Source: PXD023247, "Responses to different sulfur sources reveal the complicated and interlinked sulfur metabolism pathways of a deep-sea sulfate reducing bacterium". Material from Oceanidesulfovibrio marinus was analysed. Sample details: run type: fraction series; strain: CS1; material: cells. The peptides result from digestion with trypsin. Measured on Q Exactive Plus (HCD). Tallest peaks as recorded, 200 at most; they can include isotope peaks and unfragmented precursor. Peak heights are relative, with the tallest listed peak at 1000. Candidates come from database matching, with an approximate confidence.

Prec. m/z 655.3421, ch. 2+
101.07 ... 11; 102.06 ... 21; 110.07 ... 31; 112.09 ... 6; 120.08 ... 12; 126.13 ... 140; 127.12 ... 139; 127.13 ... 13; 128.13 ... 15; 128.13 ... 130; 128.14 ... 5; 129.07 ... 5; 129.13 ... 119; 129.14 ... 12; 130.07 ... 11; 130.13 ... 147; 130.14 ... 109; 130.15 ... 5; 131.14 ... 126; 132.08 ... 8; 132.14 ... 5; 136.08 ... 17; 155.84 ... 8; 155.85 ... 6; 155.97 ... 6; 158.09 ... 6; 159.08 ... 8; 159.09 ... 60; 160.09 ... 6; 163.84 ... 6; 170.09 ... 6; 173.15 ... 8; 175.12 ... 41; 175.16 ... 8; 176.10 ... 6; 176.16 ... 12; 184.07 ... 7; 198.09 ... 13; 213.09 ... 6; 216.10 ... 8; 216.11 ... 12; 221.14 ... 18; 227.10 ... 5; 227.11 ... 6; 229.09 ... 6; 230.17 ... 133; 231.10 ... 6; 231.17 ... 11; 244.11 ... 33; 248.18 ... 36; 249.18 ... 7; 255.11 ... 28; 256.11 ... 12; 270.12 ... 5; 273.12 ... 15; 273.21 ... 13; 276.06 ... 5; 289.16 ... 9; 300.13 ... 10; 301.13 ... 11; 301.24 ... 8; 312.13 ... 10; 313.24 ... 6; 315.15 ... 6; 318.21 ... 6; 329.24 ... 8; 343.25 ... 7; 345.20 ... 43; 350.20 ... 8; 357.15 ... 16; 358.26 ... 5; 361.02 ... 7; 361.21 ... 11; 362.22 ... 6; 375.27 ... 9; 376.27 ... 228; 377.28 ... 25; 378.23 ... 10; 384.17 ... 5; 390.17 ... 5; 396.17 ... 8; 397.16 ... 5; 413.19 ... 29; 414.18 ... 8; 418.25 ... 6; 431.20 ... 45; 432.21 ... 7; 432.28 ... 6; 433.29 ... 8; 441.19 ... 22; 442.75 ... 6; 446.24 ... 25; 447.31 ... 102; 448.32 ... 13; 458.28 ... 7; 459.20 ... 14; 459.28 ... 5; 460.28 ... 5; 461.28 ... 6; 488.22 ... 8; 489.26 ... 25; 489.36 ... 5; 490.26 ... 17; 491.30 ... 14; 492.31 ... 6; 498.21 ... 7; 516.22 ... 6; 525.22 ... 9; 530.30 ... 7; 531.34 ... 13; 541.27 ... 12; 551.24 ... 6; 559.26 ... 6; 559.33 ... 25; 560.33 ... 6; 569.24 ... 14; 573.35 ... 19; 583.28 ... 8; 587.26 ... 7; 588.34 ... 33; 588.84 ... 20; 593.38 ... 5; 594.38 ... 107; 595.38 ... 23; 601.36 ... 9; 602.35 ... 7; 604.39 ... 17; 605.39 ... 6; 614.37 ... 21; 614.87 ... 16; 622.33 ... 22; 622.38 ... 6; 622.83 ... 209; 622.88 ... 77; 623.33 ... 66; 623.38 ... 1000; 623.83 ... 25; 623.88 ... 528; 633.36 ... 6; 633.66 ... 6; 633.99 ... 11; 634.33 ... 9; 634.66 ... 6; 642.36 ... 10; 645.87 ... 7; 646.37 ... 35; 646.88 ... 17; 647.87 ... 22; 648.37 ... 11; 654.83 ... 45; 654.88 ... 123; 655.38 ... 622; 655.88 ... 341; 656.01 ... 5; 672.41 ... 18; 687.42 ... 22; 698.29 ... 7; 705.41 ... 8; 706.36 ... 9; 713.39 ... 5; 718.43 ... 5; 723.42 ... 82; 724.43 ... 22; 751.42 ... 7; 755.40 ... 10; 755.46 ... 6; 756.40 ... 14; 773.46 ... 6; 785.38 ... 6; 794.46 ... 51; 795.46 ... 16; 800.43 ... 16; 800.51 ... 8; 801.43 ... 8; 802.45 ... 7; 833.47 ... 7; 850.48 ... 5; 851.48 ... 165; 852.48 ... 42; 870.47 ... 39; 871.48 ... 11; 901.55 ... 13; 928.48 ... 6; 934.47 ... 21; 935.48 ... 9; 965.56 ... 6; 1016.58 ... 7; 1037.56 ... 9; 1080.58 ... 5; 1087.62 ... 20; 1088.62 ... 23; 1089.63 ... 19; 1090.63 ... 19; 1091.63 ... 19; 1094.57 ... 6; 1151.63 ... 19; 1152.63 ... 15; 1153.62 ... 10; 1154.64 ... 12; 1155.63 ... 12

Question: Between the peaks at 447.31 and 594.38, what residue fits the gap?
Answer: The gap is 147.07, which matches phenylalanine (F), residue mass 147.07.

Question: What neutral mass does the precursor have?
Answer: In daltons, 1308.670, from (m/z − 1.00728) × 2.

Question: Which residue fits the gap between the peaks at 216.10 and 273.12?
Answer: That is a gap of 57.02, so it matches glycine (G) (residue mass 57.02).

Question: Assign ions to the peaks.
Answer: 376.27 (y1), 447.31 (y2), 594.38 (y3), 723.42 (y4), 794.46 (y5), 851.48 (y6), 1037.56 (y7), 1094.57 (y8), 216.10 (b3), 273.12 (b4), 459.20 (b5), 516.22 (b6), 587.26 (b7), 358.26 (y1-H2O), 705.41 (y4-H2O), 833.47 (y6-H2O), 198.09 (b3-H2O), 255.11 (b4-H2O), 441.19 (b5-H2O), 498.21 (b6-H2O), 569.24 (b7-H2O), 698.29 (b8-H2O), 431.20 (a5), 488.22 (a6), 559.26 (a7), 301.13 (int. GWG), 315.15 (int. WGA), 102.06 (imm. E), 120.08 (imm. F), 159.09 (imm. W), 230.17 (intact tag), 126.13 (reporter ion), 127.12 (reporter ion), 127.13 (reporter ion), 128.13 (reporter ion), 128.13 (reporter ion), 128.14 (reporter ion), 129.13 (reporter ion), 129.14 (reporter ion), 130.13 (reporter ion), 130.14 (reporter ion), 130.15 (reporter ion), 131.14 (reporter ion), 132.14 (reporter ion isotope), 160.09 (imm. W isotope), 231.17 (intact tag isotope), 377.28 (y1 isotope), 432.21 (a5 isotope), 448.32 (y2 isotope), 595.38 (y3 isotope), 724.43 (y4 isotope), 795.46 (y5 isotope), 852.48 (y6 isotope)

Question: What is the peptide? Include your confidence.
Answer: GGTGWGAEFAK[+229.1629] (almost certain, 99%)

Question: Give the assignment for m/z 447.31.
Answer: Peak at m/z 447.31, assigned y2: the last 2 residues (AK), charge 1+.

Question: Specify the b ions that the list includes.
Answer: b3, b4, b5, b6 and b7.

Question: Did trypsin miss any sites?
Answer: There are none.

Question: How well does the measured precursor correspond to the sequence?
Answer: The calculated value is m/z 655.3405, and the resulting error is +2.4 ppm.